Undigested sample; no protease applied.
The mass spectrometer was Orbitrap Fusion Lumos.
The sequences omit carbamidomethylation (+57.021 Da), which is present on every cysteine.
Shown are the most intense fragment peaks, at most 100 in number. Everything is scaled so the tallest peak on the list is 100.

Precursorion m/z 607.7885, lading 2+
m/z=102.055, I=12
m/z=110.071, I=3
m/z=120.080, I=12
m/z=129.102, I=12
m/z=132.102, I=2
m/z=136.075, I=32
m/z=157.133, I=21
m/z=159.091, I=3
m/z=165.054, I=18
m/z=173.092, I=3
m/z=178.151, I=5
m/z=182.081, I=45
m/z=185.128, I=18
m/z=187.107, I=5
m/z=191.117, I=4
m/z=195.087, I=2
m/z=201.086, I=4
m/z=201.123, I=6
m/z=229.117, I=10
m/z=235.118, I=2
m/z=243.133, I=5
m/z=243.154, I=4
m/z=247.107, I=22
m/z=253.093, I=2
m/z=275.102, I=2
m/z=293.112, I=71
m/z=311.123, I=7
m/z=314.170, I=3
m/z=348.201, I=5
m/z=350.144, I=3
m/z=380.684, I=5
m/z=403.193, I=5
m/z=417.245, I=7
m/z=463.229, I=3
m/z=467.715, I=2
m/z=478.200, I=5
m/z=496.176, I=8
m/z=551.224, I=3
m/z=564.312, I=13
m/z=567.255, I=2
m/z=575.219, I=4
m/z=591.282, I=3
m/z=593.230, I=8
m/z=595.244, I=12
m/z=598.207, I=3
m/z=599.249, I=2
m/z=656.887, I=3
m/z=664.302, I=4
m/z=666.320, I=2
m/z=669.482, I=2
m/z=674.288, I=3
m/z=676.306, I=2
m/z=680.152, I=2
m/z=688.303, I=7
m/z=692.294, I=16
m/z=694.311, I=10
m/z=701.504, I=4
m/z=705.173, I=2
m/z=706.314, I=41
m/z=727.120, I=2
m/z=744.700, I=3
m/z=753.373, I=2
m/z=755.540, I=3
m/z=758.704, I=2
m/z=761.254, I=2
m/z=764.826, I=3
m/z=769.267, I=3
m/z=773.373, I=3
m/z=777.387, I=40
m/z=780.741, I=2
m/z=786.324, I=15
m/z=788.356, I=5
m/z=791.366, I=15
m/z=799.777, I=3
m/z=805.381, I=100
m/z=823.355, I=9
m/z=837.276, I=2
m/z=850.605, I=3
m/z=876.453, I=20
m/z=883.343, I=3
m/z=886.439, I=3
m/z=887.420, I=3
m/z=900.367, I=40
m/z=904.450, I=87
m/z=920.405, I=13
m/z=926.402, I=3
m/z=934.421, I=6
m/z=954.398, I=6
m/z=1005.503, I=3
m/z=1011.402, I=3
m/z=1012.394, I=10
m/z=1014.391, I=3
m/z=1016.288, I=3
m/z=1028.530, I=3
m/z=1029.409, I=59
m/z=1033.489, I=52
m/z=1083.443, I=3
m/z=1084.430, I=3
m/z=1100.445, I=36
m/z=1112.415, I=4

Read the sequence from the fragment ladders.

The precursor at m/z 607.7885, charge 2+, has a neutral mass of 1213.562 Da.

The b ions, taken from the N-terminus, build up from a proton (1.007):
b(n) 348.201: +347.194 = a gap that this step does not resolve
b(n) 463.229: +115.028 = D
b(n) 591.282: +128.053 = Q
b(n) 706.314: +115.032 = D
b(n) 805.381: +99.067 = V
b(n) 904.450: +99.069 = V
b(n) 1033.489: +129.039 = E
Spacing between the final b ion and MH+ minus water: 163.07 = Y

Reading, N- to C-terminus: {347.194}DQDVVEY (unresolved stretches are given as masses).

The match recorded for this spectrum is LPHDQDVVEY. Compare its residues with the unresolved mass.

347.194 = LPH (calculated 347.196)
Whole peptide: calculated 1213.562 Da, measured 1213.562.

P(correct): 0.99
Ion assignments: 805.381 -> b7+ | 904.450 -> b8+ | 293.112 -> y2-H2O+ | 1033.489 -> b9+ | 182.081 -> y1+ | 706.314 -> b6+ | 777.387 -> a7+ | 136.075 -> immonium Y | 876.453 -> a8+ | 692.294 -> int PHDQDV | 102.055 -> immonium E | 229.117 -> int VE | 496.176 -> int HDQD | 593.230 -> int PHDQD | 688.303 -> b6-H2O+ | 311.123 -> y2+ | 201.123 -> int VE-CO | 788.356 -> b7-NH3+ | 403.193 -> b7++ | 348.201 -> b3+ | 478.200 -> int PHDQ | 886.439 -> b8-H2O+ | 463.229 -> b4+ | 350.144 -> int PHD | 591.282 -> b5+ | 110.071 -> immonium H | 887.420 -> b8-NH3+ | 314.170 -> int DVV | 1005.503 -> a9+ | 235.118 -> int PH | 253.093 -> int HD